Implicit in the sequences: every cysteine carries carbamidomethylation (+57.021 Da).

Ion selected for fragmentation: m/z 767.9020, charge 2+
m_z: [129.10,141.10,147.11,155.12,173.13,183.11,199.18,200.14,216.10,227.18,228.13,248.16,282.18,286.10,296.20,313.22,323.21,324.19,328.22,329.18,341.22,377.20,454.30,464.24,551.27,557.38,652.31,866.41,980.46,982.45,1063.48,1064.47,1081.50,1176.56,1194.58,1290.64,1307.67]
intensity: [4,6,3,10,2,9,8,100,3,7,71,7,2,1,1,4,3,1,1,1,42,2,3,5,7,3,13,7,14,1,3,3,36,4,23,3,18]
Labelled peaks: 147.11: y1, 248.16: y2, 377.20: y3, 464.24: y4, 551.27: y5, 652.31: y6, 866.41: y8, 980.46: y9, 1081.50: y10, 1194.58: y11, 1307.67: y12, 228.13: b2, 341.22: b3, 454.30: b4, 129.10: y1-H2O, 1063.48: y10-H2O, 1064.47: y10-NH3, 1290.64: y12-NH3, 323.21: b3-H2O, 324.19: b3-NH3, 200.14: a2, 313.22: a3, 199.18: int IL-CO, 216.10: int TN, 227.18: int IL, 328.22: int LLT, 329.18: int LTN
Peptide call: NILLTNVDTSSETK
How sure: high, 99%
Other possibilities: n/a
Precursor mass error: +0.5 ppm
Matched intensity: 91%
Bonds covered: 11 of 13
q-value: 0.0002
Order not fixed by the main ion series: N1-I2, V7-D8

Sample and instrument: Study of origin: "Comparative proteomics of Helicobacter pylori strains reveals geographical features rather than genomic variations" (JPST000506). Sample conditions: organism: Helicobacter pylori. The proteins underwent trypsin digestion.